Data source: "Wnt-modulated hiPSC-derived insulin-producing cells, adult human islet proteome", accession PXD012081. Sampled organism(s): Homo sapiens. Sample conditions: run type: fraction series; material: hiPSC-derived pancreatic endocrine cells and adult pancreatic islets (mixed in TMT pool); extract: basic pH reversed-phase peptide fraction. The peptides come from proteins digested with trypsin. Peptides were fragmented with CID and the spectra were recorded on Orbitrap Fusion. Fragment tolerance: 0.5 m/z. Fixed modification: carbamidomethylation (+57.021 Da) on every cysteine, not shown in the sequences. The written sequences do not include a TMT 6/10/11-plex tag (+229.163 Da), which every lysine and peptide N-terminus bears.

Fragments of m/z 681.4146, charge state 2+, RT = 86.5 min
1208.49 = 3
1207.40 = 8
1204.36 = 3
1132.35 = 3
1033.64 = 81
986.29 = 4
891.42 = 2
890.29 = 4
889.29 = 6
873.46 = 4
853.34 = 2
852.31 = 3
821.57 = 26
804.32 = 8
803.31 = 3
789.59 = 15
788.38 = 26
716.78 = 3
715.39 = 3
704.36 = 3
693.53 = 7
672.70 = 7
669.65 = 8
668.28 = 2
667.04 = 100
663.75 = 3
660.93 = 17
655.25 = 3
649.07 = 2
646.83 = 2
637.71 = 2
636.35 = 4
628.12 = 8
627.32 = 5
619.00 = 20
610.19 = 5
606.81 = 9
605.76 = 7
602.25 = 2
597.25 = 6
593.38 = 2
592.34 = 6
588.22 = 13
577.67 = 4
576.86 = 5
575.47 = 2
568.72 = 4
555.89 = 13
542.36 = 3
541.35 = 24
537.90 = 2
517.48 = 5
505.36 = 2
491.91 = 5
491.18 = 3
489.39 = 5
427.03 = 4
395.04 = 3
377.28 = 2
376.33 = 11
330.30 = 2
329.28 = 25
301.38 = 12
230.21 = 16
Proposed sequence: VPDQGFIK
Match confidence: secure
PTMs: only the fixed ones
Molecular formula: C58[13C]8H106N12[15N]2O16
Mass error: +1.9 ppm
Bond coverage: 6 of 7
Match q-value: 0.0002
Protein: Small proline-rich protein 3 (SPRR3, Q9UBC9)
Species: Homo sapiens
Ion assignments: a1 301.38, b1 329.28, y1 376.33, y1 iso1 377.28, y2 489.39, y7 2+ 517.48, b3 541.35, b3 iso1 542.36, y3 636.35, y4 693.53, y5 821.57, b6 873.46, y7 1033.64